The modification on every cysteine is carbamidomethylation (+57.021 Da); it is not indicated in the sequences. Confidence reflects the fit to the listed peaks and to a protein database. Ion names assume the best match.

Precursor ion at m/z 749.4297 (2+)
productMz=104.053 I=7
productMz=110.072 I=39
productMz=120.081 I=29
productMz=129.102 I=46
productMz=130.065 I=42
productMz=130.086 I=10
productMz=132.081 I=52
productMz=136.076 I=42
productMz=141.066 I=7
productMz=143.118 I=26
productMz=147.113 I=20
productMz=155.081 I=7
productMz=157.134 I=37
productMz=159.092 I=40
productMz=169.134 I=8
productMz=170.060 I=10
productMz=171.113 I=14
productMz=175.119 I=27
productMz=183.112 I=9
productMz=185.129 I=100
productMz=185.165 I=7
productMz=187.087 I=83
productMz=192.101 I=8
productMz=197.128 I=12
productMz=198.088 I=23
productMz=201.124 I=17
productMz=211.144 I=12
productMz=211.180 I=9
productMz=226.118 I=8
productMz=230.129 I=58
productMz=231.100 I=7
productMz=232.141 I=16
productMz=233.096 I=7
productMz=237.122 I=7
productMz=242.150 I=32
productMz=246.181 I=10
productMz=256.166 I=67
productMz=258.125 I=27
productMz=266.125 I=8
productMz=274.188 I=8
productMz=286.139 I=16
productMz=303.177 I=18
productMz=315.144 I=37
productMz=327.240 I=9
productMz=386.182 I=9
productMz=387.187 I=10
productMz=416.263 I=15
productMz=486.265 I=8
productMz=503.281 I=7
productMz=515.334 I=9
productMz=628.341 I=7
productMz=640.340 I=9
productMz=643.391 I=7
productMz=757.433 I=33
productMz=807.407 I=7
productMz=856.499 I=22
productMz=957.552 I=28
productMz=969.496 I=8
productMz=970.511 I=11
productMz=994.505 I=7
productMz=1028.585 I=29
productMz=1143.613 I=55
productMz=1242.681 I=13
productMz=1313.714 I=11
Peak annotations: 185.129 = b2, 256.166 = b3, 1143.613 = y11, 157.134 = a2, 757.433 = y7, 242.150 = int(AAV), 1028.585 = y10, 957.552 = y9, 175.119 = y1, 856.499 = y8, 303.177 = y3, 286.139 = int(AVD), 232.141 = y2, 416.263 = y4, 1242.681 = y12, 1313.714 = y13, 387.187 = int(VDAT), 515.334 = y5, 643.391 = y6
Leading candidate: LAAVDATVNQVLAGR
Estimated confidence: near certain, 99%
Modifications: none; Elemental formula: C64H112N20O21; Calculated mass: 1496.8311 Da; Precursor error: +9.2 ppm; Explained intensity: 39%; Backbone bonds with an ion: 13 of 14; Residues whose order the peaks leave open: L1-A2

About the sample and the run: Sample source (organism): Felis catus. Experimental condition: material: brain tissue; health: healthy. Protein digestion was performed with trypsin. Fragmentation was carried out by HCD, with Q Exactive HF as the instrument.